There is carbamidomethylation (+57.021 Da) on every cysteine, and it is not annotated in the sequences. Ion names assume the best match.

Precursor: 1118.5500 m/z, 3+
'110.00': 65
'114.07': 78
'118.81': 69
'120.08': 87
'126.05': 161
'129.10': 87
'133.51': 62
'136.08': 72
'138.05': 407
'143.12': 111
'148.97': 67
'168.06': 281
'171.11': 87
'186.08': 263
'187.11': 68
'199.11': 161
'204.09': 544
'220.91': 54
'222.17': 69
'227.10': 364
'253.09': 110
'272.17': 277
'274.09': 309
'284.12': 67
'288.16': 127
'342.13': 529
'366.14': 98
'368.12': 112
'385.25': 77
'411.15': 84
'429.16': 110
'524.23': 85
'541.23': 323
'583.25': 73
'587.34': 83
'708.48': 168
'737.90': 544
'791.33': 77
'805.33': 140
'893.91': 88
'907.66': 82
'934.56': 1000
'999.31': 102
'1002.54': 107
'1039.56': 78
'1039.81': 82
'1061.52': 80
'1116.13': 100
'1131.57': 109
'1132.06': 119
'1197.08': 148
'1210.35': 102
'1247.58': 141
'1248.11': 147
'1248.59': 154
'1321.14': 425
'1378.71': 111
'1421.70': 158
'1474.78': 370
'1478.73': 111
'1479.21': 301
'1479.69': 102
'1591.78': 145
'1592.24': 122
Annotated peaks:
272.17 → y2 +PR
385.25 → y3 +I
708.48 → y6 +PIL
934.56 → y8 +PE
1474.78 → y13
737.90 → y13^2
1131.57 → y20^2
1197.08 → y21^2 +M
1247.58 → y22^2 +T
1321.14 → y23^2 +F
1478.73 → y26^2 +DSI
1591.78 → y28^2 +PE
171.11 → b2 +GI
587.34 → y10-H2O^2
143.12 → a2
284.12 → PGE internal
342.13 → PED internal
541.23 → PGEQE internal
120.08 → Imm-F
Hits:
1. GIPEDSIFTMADRGECVPGEQEPEPILIPR as its M+1 isotope 0.90
Matched intensity: 44%
Cleavages seen: 11 of 29
Taxon: Homo sapiens
Observed mass: 3352.628 Da (M+1 peak)
Order taken from the database: G1-I2, P3-E4, D5-I7, A11-V17, P18-E22, P23-E24, P25-L27, P29-R30

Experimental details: This sample is of Homo sapiens origin. Recorded for this sample: material: urine; clinical group: healthy; extract: endogenous peptide fraction (ultrafiltrate); fraction: fraction 7-9; method: LC-MS/MS, Q Exactive. Tandem mass spectra were obtained by HCD.